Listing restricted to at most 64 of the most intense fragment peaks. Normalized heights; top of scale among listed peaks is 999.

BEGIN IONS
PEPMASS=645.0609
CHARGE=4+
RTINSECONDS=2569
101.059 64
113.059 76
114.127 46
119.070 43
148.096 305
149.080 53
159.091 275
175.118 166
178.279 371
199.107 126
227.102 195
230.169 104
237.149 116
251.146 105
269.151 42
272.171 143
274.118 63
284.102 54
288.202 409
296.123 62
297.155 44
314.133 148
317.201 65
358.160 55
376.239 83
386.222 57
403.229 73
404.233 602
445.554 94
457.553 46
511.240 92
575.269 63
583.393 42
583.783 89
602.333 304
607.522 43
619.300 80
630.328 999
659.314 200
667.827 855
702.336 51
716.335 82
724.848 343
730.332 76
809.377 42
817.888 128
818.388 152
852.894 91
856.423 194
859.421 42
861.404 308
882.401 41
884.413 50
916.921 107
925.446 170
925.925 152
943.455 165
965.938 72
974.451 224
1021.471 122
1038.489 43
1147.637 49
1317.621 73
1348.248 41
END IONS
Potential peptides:
  [TMT6plex]-SSPEPESWNPAQHC[Carbamidomethyl]QQGRPR, almost certain
Theoretical neutral mass: 2576.2142 Da
Precursor mass error: +0.1 ppm
Matched intensity: 77%
Bond coverage: 13 of 19
Peptide ends: one end was not made by the enzyme
Peaks accounted for: 630.328: b4 | 667.827: y11++ | 404.233: b2 | 724.848: y12++ | 861.404: y14++ | 602.333: a4 | 159.091: imm(W) | 974.451: y16++ | 659.314: y11-NH3++ | 227.102: PE internal | 856.423: b6 | 925.446: b7-H2O | 175.118: y1 | 943.455: b7 | 925.925: y15++ | 818.388: y13++ isotope | 314.133: SPE internal | 272.171: y2 | 817.888: y13++ | 199.107: PE-CO internal | 1021.471: y8-NH3 | 916.921: y15-H2O++ | 230.169: whole tag | 445.554: y11+++ | 511.240: y8-NH3++ | 852.894: y14-NH3++ | 583.783: y9++ | 376.239: a2 | 716.335: y12-NH3++ | 619.300: y10++ | 1317.621: y11-NH3 | 965.938: y16-NH3++ | 317.201: b1 | 575.269: y9-NH3++ | 274.118: SW internal | 296.123: SPE-H2O internal | 386.222: b2-H2O | 884.413: y7-NH3 | 297.155: PAQ internal | 1038.489: y8 | 809.377: y13-NH3++

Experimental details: Species in the dataset: Canis lupus familiaris and Angiostrongylus vasorum. The study asks which canine blood proteins are cleaved by excretory/secretory proteins (ESP, containing proteases) of the nematode Angiostrongylus vasorum. Plasma and serum from 5 healthy dogs were incubated with ESP or PBS. N-terminal peptides were enriched by TAILS with TMT10plex labelling, so each run holds all 10 samples of one material, injected in technical triplicate. Experimental condition: material: serum; health: healthy; tmt channels: Angiostrongylus vasorum ESP-treated and PBS control, 5 dogs each; extract: post-polymer N-terminal peptides (TAILS). For digestion, trypsin was used. Fragment spectra were generated by HCD and measured on Orbitrap Fusion Lumos.